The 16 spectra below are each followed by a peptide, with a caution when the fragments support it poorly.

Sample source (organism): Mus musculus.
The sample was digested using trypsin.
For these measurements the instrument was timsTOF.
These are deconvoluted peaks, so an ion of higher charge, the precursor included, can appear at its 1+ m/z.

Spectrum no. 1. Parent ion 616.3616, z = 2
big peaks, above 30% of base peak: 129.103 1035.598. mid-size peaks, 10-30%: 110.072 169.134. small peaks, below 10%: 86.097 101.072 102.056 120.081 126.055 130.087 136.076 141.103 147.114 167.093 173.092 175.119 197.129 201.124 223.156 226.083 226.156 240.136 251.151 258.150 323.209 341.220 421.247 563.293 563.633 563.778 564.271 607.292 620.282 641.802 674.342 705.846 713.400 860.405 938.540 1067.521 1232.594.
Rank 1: PVPPKPESKPR
Reliability: confident
Theoretical neutral mass: 1230.7085 Da
Share of listed intensity explained: 54%
Taxon: Mus musculus
Observed mass: 1230.709 Da
Explained peaks: 175.119 [y1] | 713.400 [y6] | 421.247 [y7²⁺] | 938.540 [y8] | 1035.598 [y9] | 197.129 [b2] | 169.134 [a2] | 226.156 [internal PK] | 323.209 [internal PPK] | 102.056 [imm(E)]

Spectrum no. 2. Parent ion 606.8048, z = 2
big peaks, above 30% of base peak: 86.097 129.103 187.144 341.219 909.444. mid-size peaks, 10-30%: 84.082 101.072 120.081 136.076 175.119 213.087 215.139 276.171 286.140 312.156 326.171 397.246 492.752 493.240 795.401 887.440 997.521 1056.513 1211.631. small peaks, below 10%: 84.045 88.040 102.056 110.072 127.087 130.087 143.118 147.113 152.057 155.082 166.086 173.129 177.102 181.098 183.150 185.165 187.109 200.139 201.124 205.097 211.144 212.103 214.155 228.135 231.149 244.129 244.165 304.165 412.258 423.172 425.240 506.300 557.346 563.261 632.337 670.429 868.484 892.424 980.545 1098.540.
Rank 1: (cam)-VFNYNTLER
Reliability: probable
Theoretical neutral mass: 1211.5935 Da
Share of listed intensity explained: 53%
Taxon: Mus musculus
Observed mass: 1211.595 Da
Explained peaks: 175.119 [y1] | 632.337 [y5] | 795.401 [y6] | 1056.513 [y8] | 304.165 [b2] | 909.444 [b7] | 563.261 [b4-H2O] | 892.424 [b7-NH3] | 129.103 [a1] | 276.171 [a2] | 187.144 [internal TL-CO] | 215.139 [internal TL] | 84.045 [imm(E-H2O)] | 86.097 [imm(L/I)] | 102.056 [imm(E)] | 120.081 [imm(F)] | 136.076 [imm(Y)]

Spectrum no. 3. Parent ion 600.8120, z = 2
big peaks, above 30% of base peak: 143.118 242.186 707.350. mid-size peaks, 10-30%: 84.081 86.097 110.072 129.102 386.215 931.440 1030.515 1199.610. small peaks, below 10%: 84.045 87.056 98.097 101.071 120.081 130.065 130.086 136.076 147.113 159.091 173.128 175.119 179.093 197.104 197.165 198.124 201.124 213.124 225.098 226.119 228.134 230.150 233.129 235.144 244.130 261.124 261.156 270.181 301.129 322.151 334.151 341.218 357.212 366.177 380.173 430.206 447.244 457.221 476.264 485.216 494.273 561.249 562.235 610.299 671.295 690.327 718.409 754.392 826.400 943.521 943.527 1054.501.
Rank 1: (cam)-IVSHPYWNK
Reliability: probable
Theoretical neutral mass: 1199.6087 Da
Share of listed intensity explained: 79%
Taxon: Mus musculus
Observed mass: 1199.609 Da
Explained peaks: 147.113 [y1] | 261.156 [y2] | 610.299 [y4] | 707.350 [y5] | 931.440 [y7] | 1030.515 [y8] | 270.181 [b2] | 357.212 [b3] | 494.273 [b4] | 754.392 [b6] | 1054.501 [b8] | 129.102 [y1-H2O] | 130.086 [y1-NH3] | 244.130 [y2-NH3] | 430.206 [y3-NH3] | 690.327 [y5-NH3] | 457.221 [y7-H2O²⁺] | 476.264 [b4-H2O] | 143.118 [a1] | 242.186 [a2] | 197.104 [internal SH-CO] | 225.098 [internal SH] | 233.129 [internal PY-CO] | 261.124 [internal PY] | 301.129 [internal WN] | 322.151 [internal SHP] | 485.216 [internal SHPY] | 561.249 [internal PYWN] | 84.081 [imm(K-NH3)] | 86.097 [imm(L/I)] | 87.056 [imm(N)] | 110.072 [imm(H)] | 136.076 [imm(Y)] | 159.091 [imm(W)]

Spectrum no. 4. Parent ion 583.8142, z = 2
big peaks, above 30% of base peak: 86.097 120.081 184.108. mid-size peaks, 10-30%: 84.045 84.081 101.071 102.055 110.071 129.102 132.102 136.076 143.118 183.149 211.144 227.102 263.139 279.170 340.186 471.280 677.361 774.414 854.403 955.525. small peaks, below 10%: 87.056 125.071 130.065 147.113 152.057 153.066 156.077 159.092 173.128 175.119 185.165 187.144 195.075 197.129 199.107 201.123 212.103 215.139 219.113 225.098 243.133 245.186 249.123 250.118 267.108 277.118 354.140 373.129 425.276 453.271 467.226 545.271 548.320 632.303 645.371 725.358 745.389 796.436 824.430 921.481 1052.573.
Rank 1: NPPLLSHEFL
Reliability: confident
Theoretical neutral mass: 1165.6132 Da
Share of listed intensity explained: 59%
Taxon: Mus musculus
Observed mass: 1165.614 Da
Explained peaks: 132.102 [y1] | 279.170 [y2] | 545.271 [y4] | 632.303 [y5] | 745.389 [y6] | 955.525 [y8] | 1052.573 [y9] | 212.103 [b2] | 195.075 [b2-NH3] | 87.056 [a1] | 184.108 [a2] | 173.128 [internal LS-CO] | 183.149 [internal PL-CO] | 201.123 [internal LS] | 211.144 [internal PL] | 225.098 [internal SH] | 249.123 [internal EF-CO] | 267.108 [internal HE] | 277.118 [internal EF] | 354.140 [internal SHE] | 467.226 [internal LSHE] | 548.320 [internal PLLSH] | 645.371 [internal PPLLSH] | 677.361 [internal PLLSHE] | 84.045 [imm(E-H2O)] | 86.097 [imm(L/I)] | 102.055 [imm(E)] | 110.071 [imm(H)] | 120.081 [imm(F)]

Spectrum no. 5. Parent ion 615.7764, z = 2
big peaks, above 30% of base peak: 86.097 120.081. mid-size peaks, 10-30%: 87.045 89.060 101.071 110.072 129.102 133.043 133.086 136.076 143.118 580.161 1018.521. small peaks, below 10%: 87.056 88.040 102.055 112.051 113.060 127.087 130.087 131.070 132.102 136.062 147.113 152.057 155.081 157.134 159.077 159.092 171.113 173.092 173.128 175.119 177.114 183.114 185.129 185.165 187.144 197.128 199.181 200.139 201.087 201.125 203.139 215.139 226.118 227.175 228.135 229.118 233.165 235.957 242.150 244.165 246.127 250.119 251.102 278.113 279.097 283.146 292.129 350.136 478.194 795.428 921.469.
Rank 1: NYAEYQVC(cam)LA
Reliability: unlikely
Observed mass: 1229.538 Da
Explained peaks: 203.139 [y2] | 278.113 [b2] | 478.194 [b4] | 185.129 [y2-H2O] | 87.056 [a1] | 250.119 [a2] | 86.097 [imm(L/I)] | 101.071 [imm(Q)] | 102.055 [imm(E)] | 133.043 [imm(C(cam))] | 136.076 [imm(Y)]

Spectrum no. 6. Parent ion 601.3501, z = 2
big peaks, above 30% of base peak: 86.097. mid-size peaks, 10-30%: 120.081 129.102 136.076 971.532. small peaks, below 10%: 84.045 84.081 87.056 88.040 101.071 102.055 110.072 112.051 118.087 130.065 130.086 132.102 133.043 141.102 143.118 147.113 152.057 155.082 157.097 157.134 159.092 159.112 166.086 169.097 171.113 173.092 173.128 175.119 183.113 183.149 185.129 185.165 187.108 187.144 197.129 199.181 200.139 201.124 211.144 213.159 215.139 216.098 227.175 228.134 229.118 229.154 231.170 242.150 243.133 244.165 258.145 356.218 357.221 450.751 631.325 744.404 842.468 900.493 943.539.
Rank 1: DVRPYIVGAIV
Reliability: possible
Observed mass: 1200.686 Da
Explained peaks: 118.087 [y1] | 231.170 [y2] | 631.325 [b5] | 744.404 [b6] | 900.493 [b8] | 450.751 [b8²⁺] | 971.532 [b9] | 213.159 [y2-H2O] | 88.040 [a1] | 187.108 [a2] | 943.539 [a9] | 228.134 [internal VGA] | 242.150 [internal GAI] | 86.097 [imm(L/I)] | 136.076 [imm(Y)]

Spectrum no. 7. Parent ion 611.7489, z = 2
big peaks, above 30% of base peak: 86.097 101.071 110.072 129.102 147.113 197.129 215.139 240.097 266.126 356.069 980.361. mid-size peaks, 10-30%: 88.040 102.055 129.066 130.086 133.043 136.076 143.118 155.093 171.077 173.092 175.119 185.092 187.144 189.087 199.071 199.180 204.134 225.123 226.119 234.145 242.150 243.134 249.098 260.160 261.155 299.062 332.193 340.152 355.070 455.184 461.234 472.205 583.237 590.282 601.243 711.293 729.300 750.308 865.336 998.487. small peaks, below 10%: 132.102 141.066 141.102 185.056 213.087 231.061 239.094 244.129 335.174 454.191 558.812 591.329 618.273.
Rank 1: ELDDC(cam)EQ(deam)ANK
Reliability: confident
Theoretical neutral mass: 1221.4819 Da
Share of listed intensity explained: 43%
Taxon: Mus musculus
Observed mass: 1221.483 Da
Explained peaks: 147.113 [y1] | 261.155 [y2] | 332.193 [y3] | 461.234 [y4] | 590.282 [y5] | 750.308 [y6] | 865.336 [y7] | 980.361 [y8] | 243.134 [b2] | 129.102 [y1-H2O] | 130.086 [y1-NH3] | 244.129 [y2-NH3] | 225.123 [b2-H2O] | 340.152 [b3-H2O] | 102.055 [a1] | 215.139 [a2] | 86.097 [imm(L/I)] | 88.040 [imm(D)] | 133.043 [imm(C(cam))]

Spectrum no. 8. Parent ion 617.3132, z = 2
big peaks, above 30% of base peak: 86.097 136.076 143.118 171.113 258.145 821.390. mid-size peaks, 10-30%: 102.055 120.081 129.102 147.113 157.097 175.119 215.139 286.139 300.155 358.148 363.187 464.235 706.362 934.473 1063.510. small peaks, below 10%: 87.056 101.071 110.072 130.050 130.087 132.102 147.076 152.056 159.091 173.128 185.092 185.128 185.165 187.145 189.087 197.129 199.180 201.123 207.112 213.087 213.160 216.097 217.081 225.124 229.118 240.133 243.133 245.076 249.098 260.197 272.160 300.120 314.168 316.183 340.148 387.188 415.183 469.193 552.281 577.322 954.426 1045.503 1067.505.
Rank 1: GLELDEITSEK
Reliability: confident
Theoretical neutral mass: 1232.6136 Da
Share of listed intensity explained: 70%
Taxon: Mus musculus
Observed mass: 1232.612 Da
Explained peaks: 147.113 [y1] | 363.187 [y3] | 464.235 [y4] | 577.322 [y5] | 706.362 [y6] | 821.390 [y7] | 934.473 [y8] | 1063.510 [y9] | 171.113 [b2] | 300.155 [b3] | 129.102 [y1-H2O] | 130.087 [y1-NH3] | 258.145 [y2-H2O] | 1045.503 [y9-H2O] | 143.118 [a2] | 272.160 [a3] | 187.145 [internal IT-CO] | 189.087 [internal TS] | 197.129 [internal IT-H2O] | 201.123 [internal LD-CO] | 215.139 [internal IT] | 217.081 [internal SE] | 225.124 [internal LE-H2O] | 229.118 [internal LD] | 243.133 [internal LE] | 245.076 [internal DE] | 86.097 [imm(L/I)] | 102.055 [imm(E)]

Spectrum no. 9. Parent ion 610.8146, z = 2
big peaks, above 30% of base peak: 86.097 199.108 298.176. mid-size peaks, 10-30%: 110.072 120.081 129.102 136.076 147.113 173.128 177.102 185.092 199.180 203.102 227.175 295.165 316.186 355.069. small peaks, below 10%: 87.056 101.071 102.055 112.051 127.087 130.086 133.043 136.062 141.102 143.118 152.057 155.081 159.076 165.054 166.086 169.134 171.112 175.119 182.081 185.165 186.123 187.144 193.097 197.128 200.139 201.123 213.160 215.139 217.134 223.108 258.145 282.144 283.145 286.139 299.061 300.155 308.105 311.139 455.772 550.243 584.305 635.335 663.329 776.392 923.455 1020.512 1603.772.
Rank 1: no reliable match
Observed mass: 1219.615 Da

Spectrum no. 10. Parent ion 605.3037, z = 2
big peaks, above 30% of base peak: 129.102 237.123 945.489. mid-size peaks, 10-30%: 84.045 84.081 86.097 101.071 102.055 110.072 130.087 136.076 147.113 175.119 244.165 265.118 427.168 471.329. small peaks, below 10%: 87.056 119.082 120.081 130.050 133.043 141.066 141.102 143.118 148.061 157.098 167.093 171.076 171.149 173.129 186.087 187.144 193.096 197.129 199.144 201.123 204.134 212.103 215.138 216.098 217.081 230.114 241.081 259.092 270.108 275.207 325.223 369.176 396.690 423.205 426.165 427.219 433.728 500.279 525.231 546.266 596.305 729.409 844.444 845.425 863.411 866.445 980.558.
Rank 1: TYTDEEPVKK
Reliability: confident
Theoretical neutral mass: 1208.5925 Da
Share of listed intensity explained: 54%
Taxon: Mus musculus
Observed mass: 1208.593 Da
Explained peaks: 147.113 [y1] | 275.207 [y2] | 471.329 [y4] | 729.409 [y6] | 844.444 [y7] | 945.489 [y8] | 265.118 [b2] | 129.102 [y1-H2O] | 130.087 [y1-NH3] | 546.266 [y9-NH3²⁺] | 237.123 [a2] | 325.223 [internal PVK] | 84.045 [imm(E-H2O)] | 84.081 [imm(K-NH3)] | 102.055 [imm(E)] | 136.076 [imm(Y)]

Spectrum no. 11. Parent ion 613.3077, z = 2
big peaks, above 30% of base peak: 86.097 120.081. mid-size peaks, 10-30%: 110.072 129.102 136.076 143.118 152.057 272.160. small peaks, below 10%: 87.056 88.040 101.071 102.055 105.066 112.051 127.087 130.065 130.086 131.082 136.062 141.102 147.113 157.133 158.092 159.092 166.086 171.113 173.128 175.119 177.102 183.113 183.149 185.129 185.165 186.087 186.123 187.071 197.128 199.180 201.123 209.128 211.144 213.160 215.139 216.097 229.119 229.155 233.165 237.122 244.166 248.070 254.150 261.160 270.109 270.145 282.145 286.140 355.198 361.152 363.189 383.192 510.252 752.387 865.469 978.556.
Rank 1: SC(cam)LLLQ(deam)FTDK
Reliability: possible
Observed mass: 1224.601 Da
Explained peaks: 147.113 [y1] | 363.189 [y3] | 510.252 [y4] | 752.387 [y6] | 865.469 [y7] | 978.556 [y8] | 248.070 [b2] | 361.152 [b3] | 129.102 [y1-H2O] | 130.086 [y1-NH3] | 86.097 [imm(L/I)] | 88.040 [imm(D)] | 120.081 [imm(F)]

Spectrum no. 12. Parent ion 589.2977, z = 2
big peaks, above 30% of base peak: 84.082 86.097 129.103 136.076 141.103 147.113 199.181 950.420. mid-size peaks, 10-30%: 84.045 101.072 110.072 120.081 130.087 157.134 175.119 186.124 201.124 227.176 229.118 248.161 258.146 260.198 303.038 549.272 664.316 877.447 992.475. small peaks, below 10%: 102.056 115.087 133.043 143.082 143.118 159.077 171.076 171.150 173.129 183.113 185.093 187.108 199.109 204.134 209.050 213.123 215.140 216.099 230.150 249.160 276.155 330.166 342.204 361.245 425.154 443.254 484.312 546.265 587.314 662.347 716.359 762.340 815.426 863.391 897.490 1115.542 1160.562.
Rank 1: (cam)-KDSQIC(cam)ELK
Reliability: likely
Could also be: K(cam)DSQIC(cam)ELK - unlikely
The site of the modification is ambiguous.
Taxon: Mus musculus
Observed mass: 1176.581 Da
Explained peaks (best match): 147.113 [y1] | 260.198 [y2] | 549.272 [y4] | 877.447 [y7] | 992.475 [y8] | 186.124 [b1] | 129.103 [y1-H2O] | 130.087 [y1-NH3] | 84.045 [imm(E-H2O)] | 84.082 [imm(K-NH3)] | 86.097 [imm(L/I)] | 101.072 [imm(Q)] | 102.056 [imm(E)] | 133.043 [imm(C(cam))]

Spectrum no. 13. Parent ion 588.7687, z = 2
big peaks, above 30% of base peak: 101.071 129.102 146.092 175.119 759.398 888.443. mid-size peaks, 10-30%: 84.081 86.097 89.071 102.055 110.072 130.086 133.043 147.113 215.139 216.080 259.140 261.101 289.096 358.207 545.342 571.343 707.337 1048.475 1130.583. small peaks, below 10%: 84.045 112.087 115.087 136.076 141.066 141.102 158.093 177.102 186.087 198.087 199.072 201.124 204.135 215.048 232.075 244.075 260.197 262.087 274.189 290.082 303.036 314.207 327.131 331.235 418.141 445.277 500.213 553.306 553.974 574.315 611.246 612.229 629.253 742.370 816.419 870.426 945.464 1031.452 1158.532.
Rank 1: (cam)-AC(cam)EGQENAIK
Reliability: likely
Observed mass: 1175.523 Da
Explained peaks: 147.113 [y1] | 260.197 [y2] | 331.235 [y3] | 445.277 [y4] | 574.315 [y5] | 759.398 [y7] | 888.443 [y8] | 1048.475 [y9] | 289.096 [b2] | 418.141 [b3] | 129.102 [y1-H2O] | 130.086 [y1-NH3] | 314.207 [y3-NH3] | 742.370 [y7-NH3] | 870.426 [y8-H2O] | 1031.452 [y9-NH3] | 101.071 [a1] | 261.101 [a2] | 158.093 [internal GQ-CO] | 186.087 [internal GQ] | 262.087 [internal C(cam)E-CO] | 290.082 [internal C(cam)E] | 84.045 [imm(E-H2O)] | 84.081 [imm(K-NH3)] | 86.097 [imm(L/I)] | 102.055 [imm(E)] | 133.043 [imm(C(cam))]

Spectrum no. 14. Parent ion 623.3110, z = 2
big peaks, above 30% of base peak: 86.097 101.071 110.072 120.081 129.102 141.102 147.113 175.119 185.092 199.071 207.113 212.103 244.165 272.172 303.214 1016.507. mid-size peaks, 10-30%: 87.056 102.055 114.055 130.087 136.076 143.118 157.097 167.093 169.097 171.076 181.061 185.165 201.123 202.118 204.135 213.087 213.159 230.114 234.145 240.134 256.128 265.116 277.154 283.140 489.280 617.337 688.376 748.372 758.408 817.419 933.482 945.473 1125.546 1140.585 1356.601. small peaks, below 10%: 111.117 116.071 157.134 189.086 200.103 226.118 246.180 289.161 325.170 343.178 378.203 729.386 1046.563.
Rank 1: (cam)-ATAQEAQSLGGR
Reliability: likely
Observed mass: 1244.607 Da
Explained peaks: 175.119 [y1] | 289.161 [y3] | 489.280 [y5] | 617.337 [y6] | 688.376 [y7] | 817.419 [y8] | 945.473 [y9] | 1016.507 [y10] | 230.114 [b2] | 212.103 [b2-H2O] | 283.140 [b3-H2O] | 101.071 [a1] | 202.118 [a2] | 86.097 [imm(L/I)] | 102.055 [imm(E)]

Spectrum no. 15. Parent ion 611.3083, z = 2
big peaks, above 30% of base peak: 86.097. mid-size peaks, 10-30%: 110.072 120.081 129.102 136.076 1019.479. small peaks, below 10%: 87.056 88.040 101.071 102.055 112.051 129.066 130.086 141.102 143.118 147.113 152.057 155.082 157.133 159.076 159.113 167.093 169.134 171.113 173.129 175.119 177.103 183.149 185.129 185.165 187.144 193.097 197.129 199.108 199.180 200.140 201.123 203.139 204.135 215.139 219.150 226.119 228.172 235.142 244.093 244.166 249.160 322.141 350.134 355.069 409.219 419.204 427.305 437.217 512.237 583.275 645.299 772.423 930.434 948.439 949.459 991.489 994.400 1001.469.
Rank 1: ELGHPEIGDAIA
Reliability: likely
Observed mass: 1220.602 Da
Explained peaks: 203.139 [y2] | 437.217 [b4] | 948.439 [b9] | 1019.479 [b10] | 185.129 [y2-H2O] | 419.204 [b4-H2O] | 645.299 [b6-H2O] | 930.434 [b9-H2O] | 1001.469 [b10-H2O] | 102.055 [a1] | 215.139 [a2] | 409.219 [a4] | 991.489 [a10] | 143.118 [internal LG-CO] | 171.113 [internal LG] | 244.093 [internal GDA] | 512.237 [internal PEIGD] | 583.275 [internal PEIGDA] | 86.097 [imm(L/I)] | 88.040 [imm(D)] | 110.072 [imm(H)]

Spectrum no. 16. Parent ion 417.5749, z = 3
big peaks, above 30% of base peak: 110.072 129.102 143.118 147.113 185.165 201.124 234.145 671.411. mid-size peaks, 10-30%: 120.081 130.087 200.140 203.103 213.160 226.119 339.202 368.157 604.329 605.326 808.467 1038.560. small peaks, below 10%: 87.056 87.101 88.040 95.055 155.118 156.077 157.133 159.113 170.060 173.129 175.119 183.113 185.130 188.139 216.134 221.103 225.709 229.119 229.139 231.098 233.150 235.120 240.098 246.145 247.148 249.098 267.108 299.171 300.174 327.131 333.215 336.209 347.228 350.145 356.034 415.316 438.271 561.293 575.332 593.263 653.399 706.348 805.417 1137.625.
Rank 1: LVTEHPQLVSK
Reliability: confident
Theoretical neutral mass: 1249.7030 Da
Share of listed intensity explained: 76%
Taxon: Mus musculus
Observed mass: 1249.703 Da
Explained peaks: 147.113 [y1] | 234.145 [y2] | 333.215 [y3] | 671.411 [y6] | 336.209 [y6²⁺] | 808.467 [y7] | 1038.560 [y9] | 1137.625 [y10] | 213.160 [b2] | 805.417 [b7] | 129.102 [y1-H2O] | 130.087 [y1-NH3] | 216.134 [y2-H2O] | 653.399 [y6-H2O] | 185.165 [a2] | 173.129 [internal VT-CO] | 183.113 [internal VT-H2O] | 201.124 [internal VT] | 203.103 [internal TE-CO] | 226.119 [internal PQ] | 231.098 [internal TE] | 235.120 [internal HP] | 249.098 [internal EH-H2O] | 267.108 [internal EH] | 339.202 [internal PQL] | 350.145 [internal TEH-H2O] | 368.157 [internal TEH] | 438.271 [internal PQLV] | 110.072 [imm(H)]